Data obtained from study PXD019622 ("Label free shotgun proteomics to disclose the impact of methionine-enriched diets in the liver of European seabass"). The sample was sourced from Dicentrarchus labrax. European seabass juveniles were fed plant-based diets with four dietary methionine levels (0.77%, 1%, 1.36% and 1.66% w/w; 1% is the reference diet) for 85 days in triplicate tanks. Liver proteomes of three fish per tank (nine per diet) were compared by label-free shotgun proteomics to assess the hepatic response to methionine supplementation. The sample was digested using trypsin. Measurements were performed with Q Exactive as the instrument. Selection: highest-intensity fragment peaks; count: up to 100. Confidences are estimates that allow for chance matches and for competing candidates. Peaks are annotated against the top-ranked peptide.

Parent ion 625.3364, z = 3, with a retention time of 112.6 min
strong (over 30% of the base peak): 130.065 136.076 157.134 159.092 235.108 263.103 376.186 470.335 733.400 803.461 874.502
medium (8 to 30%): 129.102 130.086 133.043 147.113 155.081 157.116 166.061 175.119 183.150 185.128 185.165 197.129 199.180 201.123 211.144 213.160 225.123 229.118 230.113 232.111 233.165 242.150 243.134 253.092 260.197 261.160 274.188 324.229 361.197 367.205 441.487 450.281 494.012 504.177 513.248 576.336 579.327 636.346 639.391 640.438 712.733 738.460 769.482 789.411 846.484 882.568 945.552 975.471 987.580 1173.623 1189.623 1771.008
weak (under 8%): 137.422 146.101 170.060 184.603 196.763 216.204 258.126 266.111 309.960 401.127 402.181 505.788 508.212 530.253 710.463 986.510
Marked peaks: y1 +K at 147.113, y2 +I at 260.197, y4 +PL at 470.335, y6 +GL at 640.438, y7 +E at 769.482, y8 +L at 882.568, b2 +VL at 213.160, y1-H2O at 129.102, y1-NH3 at 130.086, a2 at 185.165, immonium C(cam) at 133.043
Candidate peptides: {"VLTSGC[Carbamidomethyl]DSTALEGLPLIK": "90%"}
PTMs: carbamidomethylation on C6
Calculated mass: 1872.9867 Da
Cleavages seen: 7 of 17
Protein: Copper homeostasis protein cutC homolog (cutc, A0A8C4ERN6)
Protein's organism: Dicentrarchus labrax
Order taken from the database: V1-L2, T3-A10, G13-L14, P15-L16